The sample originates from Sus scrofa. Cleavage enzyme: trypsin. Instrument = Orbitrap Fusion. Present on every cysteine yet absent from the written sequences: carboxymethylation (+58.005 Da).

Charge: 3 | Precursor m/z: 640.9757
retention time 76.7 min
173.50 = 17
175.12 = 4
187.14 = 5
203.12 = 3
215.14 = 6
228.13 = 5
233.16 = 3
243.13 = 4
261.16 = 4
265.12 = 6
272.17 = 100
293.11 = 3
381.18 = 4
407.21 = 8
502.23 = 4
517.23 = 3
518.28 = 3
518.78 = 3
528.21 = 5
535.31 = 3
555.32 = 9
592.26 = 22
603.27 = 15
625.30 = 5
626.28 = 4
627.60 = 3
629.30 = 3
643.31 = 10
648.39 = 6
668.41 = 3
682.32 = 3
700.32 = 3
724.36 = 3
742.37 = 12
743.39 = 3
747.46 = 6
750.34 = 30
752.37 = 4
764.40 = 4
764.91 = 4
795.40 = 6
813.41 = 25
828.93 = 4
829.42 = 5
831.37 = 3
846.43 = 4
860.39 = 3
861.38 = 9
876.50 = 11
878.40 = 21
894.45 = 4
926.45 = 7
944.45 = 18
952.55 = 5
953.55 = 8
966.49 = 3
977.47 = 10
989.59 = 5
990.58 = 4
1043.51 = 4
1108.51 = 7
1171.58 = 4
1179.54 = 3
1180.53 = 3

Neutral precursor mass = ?
The neutral mass is 1919.905 Da, from (m/z − 1.00728) × 3.

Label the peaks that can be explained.
175.12 is y1, 272.17 is y2, 502.23 is y4, 603.27 is y5, 750.34 is y6, 878.40 is y7, 977.47 is y8, 1108.51 is y9, 1179.54 is y10, 643.31 is b7, 742.37 is b8, 813.41 is b9, 944.45 is b10, 1043.51 is b11, 1171.58 is b12, 860.39 is y7-H2O, 861.38 is y7-NH3, 831.37 is y15-H2O^2, 625.30 is b7-H2O, 626.28 is b7-NH3, 724.36 is b8-H2O, 795.40 is b9-H2O, 926.45 is b10-H2O, 228.13 is internal-QV

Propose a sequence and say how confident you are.
IGADGTQVAMVQFTDDPR (confidence 0.99)

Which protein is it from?
Collagen alpha-1(XIV) chain (A0A480LFD9), residues 1084 to 1101 (other genes whose proteins hold it: 29).

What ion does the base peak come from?
You are looking at y2 at m/z 272.17, which corresponds to the last 2 residues (PR), charge 1+.

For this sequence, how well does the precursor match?
The m/z should be 640.9755 in theory, so the error is +0.3 ppm.

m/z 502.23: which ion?
The ion y4 gives the peak at m/z 502.23; it corresponds to the last 4 residues (DDPR), charge 1+.